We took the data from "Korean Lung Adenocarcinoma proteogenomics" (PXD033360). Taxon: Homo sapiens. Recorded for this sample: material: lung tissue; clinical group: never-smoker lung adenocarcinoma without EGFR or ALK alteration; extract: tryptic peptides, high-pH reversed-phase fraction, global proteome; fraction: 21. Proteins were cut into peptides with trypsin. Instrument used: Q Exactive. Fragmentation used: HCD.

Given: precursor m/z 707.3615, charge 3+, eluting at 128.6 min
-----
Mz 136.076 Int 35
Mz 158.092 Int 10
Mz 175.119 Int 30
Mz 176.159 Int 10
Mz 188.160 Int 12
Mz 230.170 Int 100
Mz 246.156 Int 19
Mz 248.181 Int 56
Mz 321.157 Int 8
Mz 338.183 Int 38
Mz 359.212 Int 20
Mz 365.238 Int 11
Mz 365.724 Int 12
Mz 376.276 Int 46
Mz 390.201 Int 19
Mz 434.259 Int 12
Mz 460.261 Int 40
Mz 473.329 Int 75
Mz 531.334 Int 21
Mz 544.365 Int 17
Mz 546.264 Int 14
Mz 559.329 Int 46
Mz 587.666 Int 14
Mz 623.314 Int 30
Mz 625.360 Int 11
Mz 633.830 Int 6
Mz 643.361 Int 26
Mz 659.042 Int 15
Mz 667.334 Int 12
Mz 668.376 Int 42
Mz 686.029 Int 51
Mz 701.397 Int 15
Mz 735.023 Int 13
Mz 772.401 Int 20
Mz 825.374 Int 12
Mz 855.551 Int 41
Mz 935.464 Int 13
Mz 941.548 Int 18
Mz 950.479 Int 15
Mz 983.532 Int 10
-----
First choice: (tmt)-NAVEEYVYEM(ox)RDK(tmt) (fairly confident)
PTMs: a TMT 6/10/11-plex tag on the N-terminus, oxidation on M10 and a TMT 6/10/11-plex tag on K13
Molecular formula: C87[13C]8H148N20[15N]2O30S
Matched intensity: 32%
Cleavages seen: 5 of 12
Protein: Heat shock 70 kDa protein 4 (HSPA4, P34932)
Organism: Homo sapiens
Order not fixed by the main ion series: N1-E4, V7-R11
Assigned peaks:
intact tag: 230.170
prec-CH4SO^3: 686.029
y1: 376.276
Y immonium: 136.076
b4: 643.361
b5: 772.401
y2^2: 246.156
b6: 935.464
b4-H2O: 625.360
Likely interfering peptide: (tmt)-ETVPTLAPK(tmt) (2+), giving b2 460.261, y2 473.329, y3 544.365, b3 559.329, y6 855.551, b7 941.548